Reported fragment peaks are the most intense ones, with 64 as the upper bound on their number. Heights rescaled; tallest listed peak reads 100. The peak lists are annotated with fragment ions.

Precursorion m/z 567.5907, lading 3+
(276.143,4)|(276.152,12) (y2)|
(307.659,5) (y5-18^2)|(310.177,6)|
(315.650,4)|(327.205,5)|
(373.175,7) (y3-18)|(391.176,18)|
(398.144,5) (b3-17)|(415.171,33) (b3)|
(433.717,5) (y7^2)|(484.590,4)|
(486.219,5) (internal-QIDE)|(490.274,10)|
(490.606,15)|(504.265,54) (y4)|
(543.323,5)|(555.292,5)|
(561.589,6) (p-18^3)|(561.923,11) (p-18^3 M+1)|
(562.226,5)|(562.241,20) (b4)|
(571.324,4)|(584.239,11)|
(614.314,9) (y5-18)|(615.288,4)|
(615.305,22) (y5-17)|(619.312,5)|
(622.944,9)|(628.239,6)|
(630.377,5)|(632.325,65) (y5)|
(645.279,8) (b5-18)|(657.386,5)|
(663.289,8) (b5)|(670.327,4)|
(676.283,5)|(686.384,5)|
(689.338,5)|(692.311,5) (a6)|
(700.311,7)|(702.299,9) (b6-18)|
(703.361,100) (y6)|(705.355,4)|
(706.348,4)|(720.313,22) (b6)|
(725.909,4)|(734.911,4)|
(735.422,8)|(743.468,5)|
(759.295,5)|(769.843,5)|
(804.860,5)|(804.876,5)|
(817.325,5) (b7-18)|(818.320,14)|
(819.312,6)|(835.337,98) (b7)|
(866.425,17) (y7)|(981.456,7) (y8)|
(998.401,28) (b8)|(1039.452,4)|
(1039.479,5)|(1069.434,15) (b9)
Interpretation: NHYFTGDYAQIDEK
P(correct): 99%
Mods: none
Chemical formula: C76H105N19O26
Intensity explained: 71%
Cleavages seen: 9 of 13
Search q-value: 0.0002
Protein match: Acetate--CoA ligase (NEF87_005086, A0ABY6HZQ2)
Taxon: Candidatus Lokiarchaeum
Observed mass: 1699.750 Da
Residues the ladder does not order: N1-Y3, I11-D12, E13-K14

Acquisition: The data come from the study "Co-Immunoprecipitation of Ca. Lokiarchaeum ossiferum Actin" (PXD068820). Material from Candidatus Lokiarchaeum ossiferum was analysed. Sample details: material: formaldehyde-crosslinked cell lysate; treatment: anti-Lokiactin antibody pull-down; extract: immunoprecipitation, on-bead digest. Protein cleavage by trypsin. Spectra were acquired on timsTOF HT.